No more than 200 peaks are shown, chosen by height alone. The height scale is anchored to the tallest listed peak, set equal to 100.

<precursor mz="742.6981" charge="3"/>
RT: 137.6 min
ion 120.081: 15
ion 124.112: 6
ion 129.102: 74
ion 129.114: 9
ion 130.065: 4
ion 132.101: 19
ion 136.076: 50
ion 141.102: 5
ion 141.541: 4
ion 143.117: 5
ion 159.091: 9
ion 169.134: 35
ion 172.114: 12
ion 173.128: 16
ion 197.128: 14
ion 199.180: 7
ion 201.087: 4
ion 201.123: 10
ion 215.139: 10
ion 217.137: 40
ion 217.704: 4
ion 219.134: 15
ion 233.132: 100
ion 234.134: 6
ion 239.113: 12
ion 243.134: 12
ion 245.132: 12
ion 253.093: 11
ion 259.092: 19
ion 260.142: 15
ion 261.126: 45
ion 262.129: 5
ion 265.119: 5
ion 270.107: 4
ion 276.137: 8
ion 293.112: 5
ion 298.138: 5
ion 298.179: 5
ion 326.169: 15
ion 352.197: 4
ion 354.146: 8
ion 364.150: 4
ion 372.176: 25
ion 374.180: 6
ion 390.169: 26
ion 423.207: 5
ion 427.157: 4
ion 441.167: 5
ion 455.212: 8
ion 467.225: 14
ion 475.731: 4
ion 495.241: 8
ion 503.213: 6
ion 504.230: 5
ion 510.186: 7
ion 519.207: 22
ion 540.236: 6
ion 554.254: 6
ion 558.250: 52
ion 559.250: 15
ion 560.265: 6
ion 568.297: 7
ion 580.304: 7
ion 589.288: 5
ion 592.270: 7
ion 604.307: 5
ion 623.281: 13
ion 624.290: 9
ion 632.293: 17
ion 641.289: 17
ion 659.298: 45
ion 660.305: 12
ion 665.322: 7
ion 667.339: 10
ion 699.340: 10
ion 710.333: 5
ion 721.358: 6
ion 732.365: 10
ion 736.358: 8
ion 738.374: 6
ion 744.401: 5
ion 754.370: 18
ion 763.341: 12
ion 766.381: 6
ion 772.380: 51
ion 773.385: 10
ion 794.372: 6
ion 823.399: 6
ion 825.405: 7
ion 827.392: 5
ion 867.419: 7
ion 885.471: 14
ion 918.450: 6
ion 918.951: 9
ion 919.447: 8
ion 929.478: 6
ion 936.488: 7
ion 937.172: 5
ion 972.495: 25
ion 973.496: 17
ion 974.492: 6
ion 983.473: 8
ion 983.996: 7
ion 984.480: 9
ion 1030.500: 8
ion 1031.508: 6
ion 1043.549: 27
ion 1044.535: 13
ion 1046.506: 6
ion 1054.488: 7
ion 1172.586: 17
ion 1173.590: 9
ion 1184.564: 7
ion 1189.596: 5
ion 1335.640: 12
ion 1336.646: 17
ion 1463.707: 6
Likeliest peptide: M[+15.9949]LEEIMKYEASILTHDSSI
Posterior probability: 99%
Molecular formula: C96H156N22O34S2 | Error: +5.8 ppm | Matched intensity: 66% | Backbone bonds with an ion: 15 of 18 | Protein's organism: Homo sapiens | Neutral mass: 2225.072 Da | Specificity: one end was not made by the enzyme | Order taken from the database: M1-L2, H15-S17
Identified fragments: y1 (132.101) | immonium Y (136.076) | b2-CH4SO (197.128) | int(EA) (201.087) | y2-H2O (201.123) | int(LT) (215.139) | int(IM-CO) (217.137) | y2 (219.134) | a2 (233.132) | a2 iso1 (234.134) | int(TH) (239.113) | int(LE) (243.134) | int(IM) (245.132) | int(HD) (253.093) | int(EE) (259.092) | int(MK) (260.142) | b2 (261.126) | b2 iso1 (262.129) | int(YE-CO) (265.119) | int(YE) (293.112) | b3-CH4SO (326.169) | int(LTH) (352.197) | int(YEA) (364.150) | int(LEE) (372.176) | b3 (390.169) | int(MKY) (423.207) | int(HDSS) (427.157) | b4-CH4SO (455.212) | int(LTHD) (467.225) | int(EEIM) (503.213) | b4 (519.207) | y5-H2O (540.236) | y5 (558.250) | y5 iso1 (559.250) | b5-CH4SO (568.297) | b9++ (592.270) | b5 (632.293) | y6-H2O (641.289) | y6 (659.298) | y6 iso1 (660.305) | b6-CH4SO (699.340) | parent-CH4SO+++ (721.358) | y13++ (732.365) | y7-H2O (754.370) | b6 (763.341) | y7 (772.380) | y7 iso1 (773.385) | y8 (885.471) | y16++ (918.951) | y16++ iso1 (919.447) | y9 (972.495) | y9 iso1 (973.496) | y9 iso2 (974.492) | y17++ (983.473) | b8 (1054.488) | y11 (1172.586) | y11 iso1 (1173.590) | y12 (1335.640) | y12 iso1 (1336.646)

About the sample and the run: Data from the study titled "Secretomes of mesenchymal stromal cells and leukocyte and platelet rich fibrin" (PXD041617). In terms of species, the sample is from Homo sapiens. The digestion used trypsin. Instrument: LTQ Orbitrap Elite, HCD.